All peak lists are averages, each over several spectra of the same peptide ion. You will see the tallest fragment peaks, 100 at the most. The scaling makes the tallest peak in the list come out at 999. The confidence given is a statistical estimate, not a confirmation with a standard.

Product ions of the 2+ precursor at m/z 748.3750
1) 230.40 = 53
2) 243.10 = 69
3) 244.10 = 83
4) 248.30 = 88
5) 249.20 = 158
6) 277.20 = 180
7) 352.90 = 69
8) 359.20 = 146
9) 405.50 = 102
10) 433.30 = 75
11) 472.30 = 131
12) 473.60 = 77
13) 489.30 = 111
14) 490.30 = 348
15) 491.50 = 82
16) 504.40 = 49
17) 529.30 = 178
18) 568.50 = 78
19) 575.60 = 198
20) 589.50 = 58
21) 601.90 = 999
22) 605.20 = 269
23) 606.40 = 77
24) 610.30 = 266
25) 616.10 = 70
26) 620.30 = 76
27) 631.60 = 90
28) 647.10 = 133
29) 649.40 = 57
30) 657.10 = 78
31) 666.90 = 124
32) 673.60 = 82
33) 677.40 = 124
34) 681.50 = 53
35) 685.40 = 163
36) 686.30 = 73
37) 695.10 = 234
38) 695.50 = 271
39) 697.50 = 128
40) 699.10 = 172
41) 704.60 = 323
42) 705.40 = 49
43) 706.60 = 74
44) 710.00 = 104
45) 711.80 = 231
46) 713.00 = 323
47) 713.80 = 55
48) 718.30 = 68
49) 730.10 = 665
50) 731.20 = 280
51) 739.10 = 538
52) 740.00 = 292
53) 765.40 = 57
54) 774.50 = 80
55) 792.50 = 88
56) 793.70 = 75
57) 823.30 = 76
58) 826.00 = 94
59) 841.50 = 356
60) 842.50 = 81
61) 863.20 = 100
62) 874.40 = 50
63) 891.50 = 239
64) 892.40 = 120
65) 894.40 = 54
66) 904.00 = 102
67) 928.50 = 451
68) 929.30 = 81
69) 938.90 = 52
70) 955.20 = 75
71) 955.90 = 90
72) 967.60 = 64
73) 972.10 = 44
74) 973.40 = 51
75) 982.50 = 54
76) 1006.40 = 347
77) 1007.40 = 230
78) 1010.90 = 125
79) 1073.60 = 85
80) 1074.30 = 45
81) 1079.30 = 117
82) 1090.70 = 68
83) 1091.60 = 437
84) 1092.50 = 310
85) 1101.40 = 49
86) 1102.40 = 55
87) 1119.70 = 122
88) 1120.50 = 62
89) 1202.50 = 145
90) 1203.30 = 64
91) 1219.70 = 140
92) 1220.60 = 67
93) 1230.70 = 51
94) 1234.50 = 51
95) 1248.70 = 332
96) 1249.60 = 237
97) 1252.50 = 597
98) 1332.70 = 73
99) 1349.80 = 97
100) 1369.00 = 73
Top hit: YIQYSHVDLETK [0.99]
Calculated monoisotopic mass: 1494.7355 Da; Share of listed intensity explained: 40%; Cleavages seen: 10 of 11; Taxon: Schizosaccharomyces pombe
Peak identities: 248.30 y2, 249.20 a2, 277.20 b2, 352.90 y6(2+), 359.20 y3-H2O, 472.30 y4-H2O, 490.30 y4, 610.30 y10(2+), 704.60 y6, 705.40 y6 iso1, 739.10 precursor-H2O(2+), 774.50 b6-H2O, 792.50 b6, 841.50 y7, 842.50 y7 iso1, 874.40 b7-NH3, 891.50 b7, 892.40 b7 iso1, 928.50 y8, 1006.40 b8, 1007.40 b8 iso1, 1073.60 y9-H2O, 1091.60 y9, 1092.50 y9 iso1, 1119.70 b9, 1120.50 b9 iso1, 1219.70 y10, 1230.70 b10-H2O, 1248.70 b10, 1249.60 b10 iso1, 1349.80 b11

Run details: This one is from Schizosaccharomyces pombe. How were the ions fragmented? By CID. Fragment masses are of low resolution, good to about 0.5 m/z.